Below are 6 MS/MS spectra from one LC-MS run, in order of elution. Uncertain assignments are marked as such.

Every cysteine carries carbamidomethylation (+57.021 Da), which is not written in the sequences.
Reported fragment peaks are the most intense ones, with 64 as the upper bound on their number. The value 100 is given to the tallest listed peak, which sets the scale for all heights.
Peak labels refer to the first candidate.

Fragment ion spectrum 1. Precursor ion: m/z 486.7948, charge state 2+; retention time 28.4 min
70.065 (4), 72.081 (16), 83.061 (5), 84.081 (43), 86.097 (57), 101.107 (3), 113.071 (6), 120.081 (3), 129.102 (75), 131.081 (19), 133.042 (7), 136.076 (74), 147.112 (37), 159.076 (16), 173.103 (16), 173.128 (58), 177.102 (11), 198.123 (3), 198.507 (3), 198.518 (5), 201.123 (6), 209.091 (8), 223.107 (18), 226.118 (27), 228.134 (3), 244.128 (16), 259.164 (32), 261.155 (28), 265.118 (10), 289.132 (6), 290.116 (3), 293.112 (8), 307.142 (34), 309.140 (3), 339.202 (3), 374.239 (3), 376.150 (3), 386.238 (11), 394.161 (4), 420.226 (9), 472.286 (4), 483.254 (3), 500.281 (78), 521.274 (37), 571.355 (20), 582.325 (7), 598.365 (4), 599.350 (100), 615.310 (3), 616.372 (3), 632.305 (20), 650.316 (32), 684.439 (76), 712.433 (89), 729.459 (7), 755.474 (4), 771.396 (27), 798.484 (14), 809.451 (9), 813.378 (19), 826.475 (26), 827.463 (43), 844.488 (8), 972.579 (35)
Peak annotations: y1 147.112, y2 261.155, y3 374.239, b4 500.281, b5 599.350, b6 712.433, b7 826.475, y1-H2O 129.102, y2-NH3 244.128, b4-NH3 483.254, b5-NH3 582.325, b7-NH3 809.451, a4 472.286, a5 571.355, a6 684.439, a7 798.484, parent 972.579, imm V 72.081, imm K-NH3 84.081, imm L/I 86.097, imm K 101.107
Proposed peptide: RLTEVLNK [high, 98%]
Theoretical neutral mass: 971.5764 Da
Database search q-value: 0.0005
Precursor neutral mass: 971.575 Da
Stretches of unproven order: R1-E4
Another precursor seems to contribute: ASYETLCK, 2+, precursor 486.23. Ions: b2 159.076, y2 307.142, y3 420.226, y4 521.274, y5 650.316, y6 813.378

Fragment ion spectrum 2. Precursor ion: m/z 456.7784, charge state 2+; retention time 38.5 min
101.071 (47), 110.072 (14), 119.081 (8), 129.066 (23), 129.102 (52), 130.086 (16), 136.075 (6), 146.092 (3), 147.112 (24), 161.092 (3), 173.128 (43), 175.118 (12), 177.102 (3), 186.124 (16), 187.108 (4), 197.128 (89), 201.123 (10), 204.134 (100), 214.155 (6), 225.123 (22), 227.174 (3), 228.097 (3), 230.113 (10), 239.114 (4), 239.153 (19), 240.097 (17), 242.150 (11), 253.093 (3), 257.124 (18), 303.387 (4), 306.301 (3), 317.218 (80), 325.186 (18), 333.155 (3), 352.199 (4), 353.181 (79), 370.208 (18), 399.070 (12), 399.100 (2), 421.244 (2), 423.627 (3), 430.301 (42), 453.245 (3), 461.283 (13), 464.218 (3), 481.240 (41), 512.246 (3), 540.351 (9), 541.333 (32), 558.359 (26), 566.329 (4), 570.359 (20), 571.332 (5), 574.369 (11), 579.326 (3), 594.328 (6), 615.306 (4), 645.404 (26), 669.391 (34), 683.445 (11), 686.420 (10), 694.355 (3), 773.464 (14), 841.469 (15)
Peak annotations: y1 147.112, y6 570.359, y7 683.445, b2 230.113, y1-H2O 129.102, y1-NH3 130.086, b3-H2O 325.186, imm Q 101.071
Proposed peptide: TQLPLGGVK [medium, 80%]; alternatively TQLPLGVGK [very low, 10%]
Precursor neutral mass: 911.542 Da
Another precursor seems to contribute: TVTSGFQALTGKR, 3+, precursor 455.92. Ions: y1 175.118, b2 201.123, y4 461.283, y5 574.369, y6 645.404, y7 773.464

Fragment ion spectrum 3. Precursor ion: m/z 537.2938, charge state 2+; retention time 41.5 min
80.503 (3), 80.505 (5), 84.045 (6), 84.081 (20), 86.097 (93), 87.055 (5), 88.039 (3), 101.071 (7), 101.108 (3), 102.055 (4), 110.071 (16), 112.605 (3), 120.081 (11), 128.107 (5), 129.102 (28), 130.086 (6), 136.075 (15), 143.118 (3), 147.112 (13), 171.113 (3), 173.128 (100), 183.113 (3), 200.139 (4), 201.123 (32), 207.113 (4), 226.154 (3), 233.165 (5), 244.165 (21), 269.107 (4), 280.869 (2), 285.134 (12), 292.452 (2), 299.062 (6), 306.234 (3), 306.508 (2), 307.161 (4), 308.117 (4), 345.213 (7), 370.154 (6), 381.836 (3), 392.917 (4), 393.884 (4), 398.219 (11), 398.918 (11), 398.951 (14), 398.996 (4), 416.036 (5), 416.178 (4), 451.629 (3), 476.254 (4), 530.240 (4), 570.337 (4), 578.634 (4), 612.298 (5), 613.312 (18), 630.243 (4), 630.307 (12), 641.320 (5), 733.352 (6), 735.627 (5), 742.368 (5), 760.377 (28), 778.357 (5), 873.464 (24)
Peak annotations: y1 147.112, y2 244.165, y3 345.213, y4 476.254, y5 613.312, y5++ 307.161, y6 760.377, y7 873.464, b2 201.123, y1-H2O 129.102, y1-NH3 130.086, y2-H2O 226.154, y6-H2O 742.368, b2-H2O 183.113, a2 173.128, int(HM) 269.107, int(FH) 285.134, int(HMT) 370.154, int(IFH) 398.219, imm K-NH3 84.081, imm L/I 86.097, imm K 101.108, imm H 110.071, imm F 120.081
Proposed peptide: SIIFHMTPK [high, 99%]
Theoretical neutral mass: 1072.5739 Da
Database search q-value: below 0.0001
Precursor neutral mass: 1072.573 Da
Stretches of unproven order: S1-I2

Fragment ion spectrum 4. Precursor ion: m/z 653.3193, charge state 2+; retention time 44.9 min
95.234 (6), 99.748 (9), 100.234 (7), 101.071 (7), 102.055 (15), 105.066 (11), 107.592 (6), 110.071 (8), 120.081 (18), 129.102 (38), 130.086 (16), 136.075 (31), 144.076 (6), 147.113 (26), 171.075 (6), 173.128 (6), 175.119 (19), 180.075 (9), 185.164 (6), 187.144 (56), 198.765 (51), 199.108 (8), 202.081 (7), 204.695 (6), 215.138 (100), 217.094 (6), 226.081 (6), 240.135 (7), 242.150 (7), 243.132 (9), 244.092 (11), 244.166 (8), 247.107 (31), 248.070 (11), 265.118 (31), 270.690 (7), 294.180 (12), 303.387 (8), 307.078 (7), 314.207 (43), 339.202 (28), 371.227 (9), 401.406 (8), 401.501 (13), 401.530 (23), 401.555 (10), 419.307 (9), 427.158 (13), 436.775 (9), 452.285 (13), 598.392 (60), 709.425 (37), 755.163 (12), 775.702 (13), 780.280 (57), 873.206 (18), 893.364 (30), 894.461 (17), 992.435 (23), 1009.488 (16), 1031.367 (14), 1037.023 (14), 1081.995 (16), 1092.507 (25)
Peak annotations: y1 147.113, y7 780.280, y8 893.364, y9 992.435, b2 215.138, b3 314.207, y1-H2O 129.102, y1-NH3 130.086, a2 187.144, imm E 102.055
Proposed peptide: TLVVLGDDECGK [fairly high, 90%]
Theoretical neutral mass: 1304.6282 Da
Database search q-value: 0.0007
Precursor neutral mass: 1304.624 Da
Stretches of unproven order: T1-L2, G6-G11

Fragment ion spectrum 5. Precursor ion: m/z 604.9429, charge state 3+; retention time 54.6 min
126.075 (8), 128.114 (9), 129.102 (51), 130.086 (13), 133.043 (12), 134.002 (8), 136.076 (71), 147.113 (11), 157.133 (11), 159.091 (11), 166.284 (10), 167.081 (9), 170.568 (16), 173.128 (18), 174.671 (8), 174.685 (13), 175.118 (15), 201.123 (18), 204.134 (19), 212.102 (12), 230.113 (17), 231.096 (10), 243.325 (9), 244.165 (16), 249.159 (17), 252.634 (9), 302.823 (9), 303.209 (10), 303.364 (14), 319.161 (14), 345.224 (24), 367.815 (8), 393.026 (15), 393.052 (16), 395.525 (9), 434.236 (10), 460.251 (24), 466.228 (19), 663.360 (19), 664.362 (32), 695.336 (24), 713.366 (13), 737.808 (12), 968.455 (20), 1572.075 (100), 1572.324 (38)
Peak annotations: y1 147.113, y2 204.134, y3 319.161, y4 466.228, y6 695.336, y8 968.455, y1-H2O 129.102, y1-NH3 130.086, imm C(cam) 133.043
Proposed peptide: LNSDACLALCTQFDGK [fairly high, 90%]
Theoretical neutral mass: 1811.8182 Da
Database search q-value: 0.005
Precursor neutral mass: 1811.807 Da
Stretches of unproven order: L1-A8, L9-C10, T11-Q12

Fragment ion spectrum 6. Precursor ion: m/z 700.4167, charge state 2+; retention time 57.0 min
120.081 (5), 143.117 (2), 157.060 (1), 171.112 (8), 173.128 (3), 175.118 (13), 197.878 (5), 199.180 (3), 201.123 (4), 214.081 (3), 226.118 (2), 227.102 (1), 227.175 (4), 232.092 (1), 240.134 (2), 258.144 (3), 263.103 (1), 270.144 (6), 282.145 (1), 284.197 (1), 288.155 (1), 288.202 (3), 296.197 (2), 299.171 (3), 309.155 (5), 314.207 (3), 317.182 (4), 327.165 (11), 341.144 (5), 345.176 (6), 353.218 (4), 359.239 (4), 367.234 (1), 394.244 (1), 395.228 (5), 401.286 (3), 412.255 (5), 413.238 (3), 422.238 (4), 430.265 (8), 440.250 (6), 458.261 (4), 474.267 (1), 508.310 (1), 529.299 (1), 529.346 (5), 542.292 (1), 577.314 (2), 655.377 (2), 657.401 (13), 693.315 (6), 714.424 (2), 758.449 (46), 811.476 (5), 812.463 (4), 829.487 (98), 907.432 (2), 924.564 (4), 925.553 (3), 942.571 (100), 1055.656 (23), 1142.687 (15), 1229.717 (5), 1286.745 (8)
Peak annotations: y1 175.118, y2 288.202, y3 401.286, y4 529.346, y5 657.401, y6 758.449, y7 829.487, y8 942.571, y9 1055.656, y10 1142.687, y11 1229.717, y12 1286.745, b2 171.112, b3 258.144, b4 345.176, b5 458.261, y7-H2O 811.476, y7-NH3 812.463, y8-H2O 924.564, y8-NH3 925.553, b3-H2O 240.134, b4-H2O 327.165, b5-H2O 440.250, a2 143.117, a4 317.182, a5 430.265, int(SL-CO) 173.128, int(LL-CO) 199.180, int(SL) 201.123, int(GSS-H2O) 214.081, int(LL) 227.175, int(GSS) 232.092, int(SSL-H2O) 270.144, int(SSL) 288.155, int(SLL-H2O) 296.197, int(SLL) 314.207
Proposed peptide: LGSSLLATQQLIR [high, 99%]
Theoretical neutral mass: 1398.8195 Da
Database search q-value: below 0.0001
Precursor neutral mass: 1398.819 Da
Stretches of unproven order: none

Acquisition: The sample was taken from Schistosoma mansoni. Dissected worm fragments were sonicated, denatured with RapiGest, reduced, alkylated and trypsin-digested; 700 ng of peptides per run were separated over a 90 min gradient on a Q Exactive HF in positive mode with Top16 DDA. Proteolysis was carried out with trypsin. MS used: Q Exactive HF.